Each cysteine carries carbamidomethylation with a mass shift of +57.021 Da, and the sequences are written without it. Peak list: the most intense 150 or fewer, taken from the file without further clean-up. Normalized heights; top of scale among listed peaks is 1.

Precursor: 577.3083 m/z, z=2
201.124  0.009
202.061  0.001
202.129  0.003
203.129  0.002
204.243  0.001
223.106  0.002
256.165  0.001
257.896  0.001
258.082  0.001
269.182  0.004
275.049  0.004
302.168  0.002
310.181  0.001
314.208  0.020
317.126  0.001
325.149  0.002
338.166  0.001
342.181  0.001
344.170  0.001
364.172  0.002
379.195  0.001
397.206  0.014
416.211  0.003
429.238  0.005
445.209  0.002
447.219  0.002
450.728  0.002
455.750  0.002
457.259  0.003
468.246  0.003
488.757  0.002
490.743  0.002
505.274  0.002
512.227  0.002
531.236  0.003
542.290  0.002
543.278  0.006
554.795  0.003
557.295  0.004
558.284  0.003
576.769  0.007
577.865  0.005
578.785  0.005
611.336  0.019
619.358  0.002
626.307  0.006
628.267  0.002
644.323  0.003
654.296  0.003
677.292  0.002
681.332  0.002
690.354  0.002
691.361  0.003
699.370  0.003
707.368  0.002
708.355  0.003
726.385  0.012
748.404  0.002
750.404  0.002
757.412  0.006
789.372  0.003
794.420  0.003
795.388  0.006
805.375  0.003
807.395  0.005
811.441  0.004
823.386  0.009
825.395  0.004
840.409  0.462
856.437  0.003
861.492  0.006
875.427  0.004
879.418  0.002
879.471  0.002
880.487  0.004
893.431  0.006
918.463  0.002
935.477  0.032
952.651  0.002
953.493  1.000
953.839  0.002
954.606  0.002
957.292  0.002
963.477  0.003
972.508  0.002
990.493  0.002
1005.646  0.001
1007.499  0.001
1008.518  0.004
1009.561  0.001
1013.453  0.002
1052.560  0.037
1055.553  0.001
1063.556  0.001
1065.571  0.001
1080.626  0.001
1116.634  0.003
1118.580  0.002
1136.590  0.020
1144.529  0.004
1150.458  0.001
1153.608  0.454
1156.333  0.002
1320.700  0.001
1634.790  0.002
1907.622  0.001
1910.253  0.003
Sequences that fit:
1. LSEVNK(+86.04)YSK, uncertain, 40%
Precursor neutral mass: 1152.602 Da
What each peak is:
ion	m/z
y7	953.493
precursor	1153.608
y7-H2O	935.477
y4	611.336
y3	397.206
b2	201.124
b5	543.278
b6	757.412
b4	429.238
EVNK(+86.04) internal	557.295
y5-NH3	708.355
b2 M+1	202.129
y7-H2O^2	468.246
a3	302.168
y5-H2O	707.368
b8-NH3	990.493
y3-H2O	379.195
b8	1007.499

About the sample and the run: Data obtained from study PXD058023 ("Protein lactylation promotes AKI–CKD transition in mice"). Organism(s): Mus musculus. Conditions of this sample: material: kidney. Cleaved with trypsin. Spectra were acquired on timsTOF Pro. The peak lists were processed by MaxQuant, which moves fragments of known charge to their 1+ m/z.